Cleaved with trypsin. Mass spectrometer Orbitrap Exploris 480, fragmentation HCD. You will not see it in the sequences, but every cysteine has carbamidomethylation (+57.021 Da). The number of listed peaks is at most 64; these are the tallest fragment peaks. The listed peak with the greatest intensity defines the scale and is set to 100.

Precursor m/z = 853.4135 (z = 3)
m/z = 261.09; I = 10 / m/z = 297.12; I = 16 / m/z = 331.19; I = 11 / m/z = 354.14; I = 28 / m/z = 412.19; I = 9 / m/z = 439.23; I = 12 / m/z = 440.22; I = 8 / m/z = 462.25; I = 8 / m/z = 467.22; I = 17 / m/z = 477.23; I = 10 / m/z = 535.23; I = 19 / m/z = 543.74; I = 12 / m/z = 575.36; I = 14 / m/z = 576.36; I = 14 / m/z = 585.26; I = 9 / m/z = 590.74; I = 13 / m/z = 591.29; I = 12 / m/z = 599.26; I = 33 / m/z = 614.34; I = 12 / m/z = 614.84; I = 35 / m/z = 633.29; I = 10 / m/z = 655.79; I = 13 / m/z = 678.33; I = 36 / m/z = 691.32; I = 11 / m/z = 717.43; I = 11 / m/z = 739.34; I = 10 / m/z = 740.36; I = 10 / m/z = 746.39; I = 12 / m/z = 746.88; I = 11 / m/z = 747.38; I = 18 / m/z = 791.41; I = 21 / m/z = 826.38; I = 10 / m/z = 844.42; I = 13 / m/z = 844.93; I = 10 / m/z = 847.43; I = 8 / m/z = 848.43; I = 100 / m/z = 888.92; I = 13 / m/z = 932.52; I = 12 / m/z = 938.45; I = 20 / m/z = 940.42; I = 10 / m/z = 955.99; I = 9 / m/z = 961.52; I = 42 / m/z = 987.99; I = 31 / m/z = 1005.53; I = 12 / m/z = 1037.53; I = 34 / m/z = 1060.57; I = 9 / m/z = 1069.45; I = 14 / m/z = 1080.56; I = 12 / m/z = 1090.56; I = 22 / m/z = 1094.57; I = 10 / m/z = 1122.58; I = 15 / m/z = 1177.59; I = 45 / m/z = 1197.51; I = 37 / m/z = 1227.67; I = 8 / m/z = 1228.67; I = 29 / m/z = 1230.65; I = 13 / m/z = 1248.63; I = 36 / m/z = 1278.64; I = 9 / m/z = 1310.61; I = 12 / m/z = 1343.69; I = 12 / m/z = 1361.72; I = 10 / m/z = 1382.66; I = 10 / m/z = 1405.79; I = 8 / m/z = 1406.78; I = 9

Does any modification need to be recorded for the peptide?
None to report.

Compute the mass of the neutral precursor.
It is 2557.219 Da, since (m/z − 1.00728) × 3 gives that value.

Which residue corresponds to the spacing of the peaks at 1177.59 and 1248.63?
The residue matching the gap of 71.04 is alanine (A), residue mass 71.04.

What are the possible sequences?
GMLHNWSNEQIASELGLSEDTVK, 99%

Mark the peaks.
462.25 [y4] | 535.23 [b9++] | 590.74 [b10-NH3++] | 591.29 [y5] | 599.26 [b10++] | 655.79 [b11++] | 678.33 [y6] | 691.32 [b12++] | 791.41 [y7] | 826.38 [b7] | 848.43 [y8] | 961.52 [y9] | 1069.45 [b9] | 1090.56 [y10] | 1177.59 [y11] | 1197.51 [b10] | 1248.63 [y12] | 1310.61 [b11] | 1343.69 [y13-H2O] | 1361.72 [y13]

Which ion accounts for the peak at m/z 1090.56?
What appears at m/z 1090.56 is y10, namely the last 10 residues (ELGLSEDTVK), charge 1+.